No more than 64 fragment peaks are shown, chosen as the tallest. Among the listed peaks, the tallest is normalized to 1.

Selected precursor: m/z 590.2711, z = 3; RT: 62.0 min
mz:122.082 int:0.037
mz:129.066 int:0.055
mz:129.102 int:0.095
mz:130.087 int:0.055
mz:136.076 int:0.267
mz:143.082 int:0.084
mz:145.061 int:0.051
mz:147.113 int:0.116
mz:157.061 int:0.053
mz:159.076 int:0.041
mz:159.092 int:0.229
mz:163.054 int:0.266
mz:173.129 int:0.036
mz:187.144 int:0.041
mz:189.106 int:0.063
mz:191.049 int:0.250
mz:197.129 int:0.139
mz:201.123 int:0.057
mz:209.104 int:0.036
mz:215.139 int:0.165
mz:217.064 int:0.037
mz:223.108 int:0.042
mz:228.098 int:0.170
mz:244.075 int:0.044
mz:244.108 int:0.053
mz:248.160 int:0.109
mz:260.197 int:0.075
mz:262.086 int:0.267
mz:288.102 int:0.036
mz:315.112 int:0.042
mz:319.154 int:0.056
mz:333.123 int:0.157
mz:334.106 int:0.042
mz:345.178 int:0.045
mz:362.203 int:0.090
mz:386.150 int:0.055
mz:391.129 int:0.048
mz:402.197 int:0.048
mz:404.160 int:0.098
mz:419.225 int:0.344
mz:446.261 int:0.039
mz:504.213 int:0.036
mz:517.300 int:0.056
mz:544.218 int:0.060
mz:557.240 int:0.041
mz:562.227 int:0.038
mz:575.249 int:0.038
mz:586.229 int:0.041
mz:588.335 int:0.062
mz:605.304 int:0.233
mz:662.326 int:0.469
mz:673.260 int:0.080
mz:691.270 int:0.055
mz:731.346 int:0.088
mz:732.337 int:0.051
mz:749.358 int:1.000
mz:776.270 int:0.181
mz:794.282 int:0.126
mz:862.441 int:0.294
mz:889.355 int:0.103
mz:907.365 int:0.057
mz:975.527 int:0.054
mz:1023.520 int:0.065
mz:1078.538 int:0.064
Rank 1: SCAAAGTECLISGWGNTK 0.99
Modified residues: none; Calculated mass: 1767.7920 Da; Precursor error: -0.3 ppm; Bond coverage: 15 of 17; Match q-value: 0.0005; Protein match: Trypsin (P00761); Measured neutral mass: 1767.791 Da; Residues the ladder does not order: S1-C2, G6-T7
Explained peaks: 147.113: y1+ +K | 248.160: y2+ +T | 362.203: y3+ +N | 419.225: y4+ +G | 605.304: y5+ +W | 662.326: y6+ +G | 749.358: y7+ +S | 862.441: y8+ +I | 975.527: y9+ +L | 1078.538: y10+ +C | 191.049: b2+ +SC | 262.086: b3+ +A | 333.123: b4+ +A | 404.160: b5+ +A | 562.227: b7+ +GT | 691.270: b8+ +E | 794.282: b9+ +C | 907.365: b10+ +L | 129.102: y1-H2O+ | 130.087: y1-NH3+ | 345.178: y3-NH3+ | 402.197: y4-NH3+ | 731.346: y7-H2O+ | 732.337: y7-NH3+ | 244.075: b3-H2O+ | 315.112: b4-H2O+ | 386.150: b5-H2O+ | 544.218: b7-H2O+ | 673.260: b8-H2O+ | 776.270: b9-H2O+ | 889.355: b10-H2O+ | 163.054: a2+ | 129.066: AG internal | 143.082: AA internal | 145.061: SG internal | 159.076: GT internal | 173.129: IS-CO internal | 201.123: IS internal | 244.108: GW internal | 334.106: TEC internal | 391.129: GTEC internal | 159.092: immonium W

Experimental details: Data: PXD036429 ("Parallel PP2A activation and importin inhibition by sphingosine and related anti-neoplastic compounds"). Species sampled: Mus musculus. Conditions of this sample: material: recombinant PPP2R1A protein; treatment: 893-diazirine UV crosslinking; dose: 10 µM probe. Proteolysis: trypsin. MS2 spectra: HCD, acquired on Q Exactive HF.